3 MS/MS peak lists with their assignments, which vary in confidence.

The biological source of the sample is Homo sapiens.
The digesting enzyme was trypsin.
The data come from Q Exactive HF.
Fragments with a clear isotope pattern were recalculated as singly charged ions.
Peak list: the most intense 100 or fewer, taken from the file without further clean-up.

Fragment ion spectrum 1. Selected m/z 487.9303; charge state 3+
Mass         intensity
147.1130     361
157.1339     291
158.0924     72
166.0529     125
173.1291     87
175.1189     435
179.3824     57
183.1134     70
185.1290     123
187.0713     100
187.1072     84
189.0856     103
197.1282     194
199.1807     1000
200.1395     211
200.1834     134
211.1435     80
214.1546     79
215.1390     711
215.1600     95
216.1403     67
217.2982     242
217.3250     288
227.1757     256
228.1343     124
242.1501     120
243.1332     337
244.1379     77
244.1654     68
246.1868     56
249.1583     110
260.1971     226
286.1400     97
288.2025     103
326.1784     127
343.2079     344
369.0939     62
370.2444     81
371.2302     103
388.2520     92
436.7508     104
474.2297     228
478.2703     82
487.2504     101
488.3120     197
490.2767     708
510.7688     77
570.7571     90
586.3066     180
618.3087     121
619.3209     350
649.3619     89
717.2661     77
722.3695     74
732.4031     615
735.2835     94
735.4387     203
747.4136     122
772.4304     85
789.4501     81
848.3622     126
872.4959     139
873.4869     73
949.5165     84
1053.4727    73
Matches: {"LISEM[+15.9949]HSFIQIK": "99%"}
Identified fragments: 147.1130 (y1); 199.1807 (a2); 200.1834 (a2 13C); 227.1757 (b2); 260.1971 (y2); 370.2444 (y3-H2O); 371.2302 (y3-NH3); 388.2520 (y3); 436.7508 (y7++); 586.3066 (y10-CH4SO++); 618.3087 (y10++); 735.4387 (y6); 872.4959 (y7)

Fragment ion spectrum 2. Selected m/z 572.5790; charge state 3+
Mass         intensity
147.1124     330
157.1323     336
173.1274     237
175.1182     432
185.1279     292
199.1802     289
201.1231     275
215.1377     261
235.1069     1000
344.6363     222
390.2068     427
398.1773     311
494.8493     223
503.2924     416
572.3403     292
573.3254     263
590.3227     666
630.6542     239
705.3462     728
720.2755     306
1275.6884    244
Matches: {"YADDIDMPGQNFDSK": "60%"}
Identified fragments: 147.1124 (y1); 235.1069 (b2); 398.1773 (y7++)

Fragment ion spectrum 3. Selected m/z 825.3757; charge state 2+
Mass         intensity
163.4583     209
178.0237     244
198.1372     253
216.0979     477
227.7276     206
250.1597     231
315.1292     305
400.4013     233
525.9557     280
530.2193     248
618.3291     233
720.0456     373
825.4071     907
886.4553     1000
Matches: {"NTDQASM[+15.9949]PENTVAQK": "60%"}
Identified fragments: 216.0979 (b2); 315.1292 (internal DQA); 530.2193 (b5); 886.4553 (y8)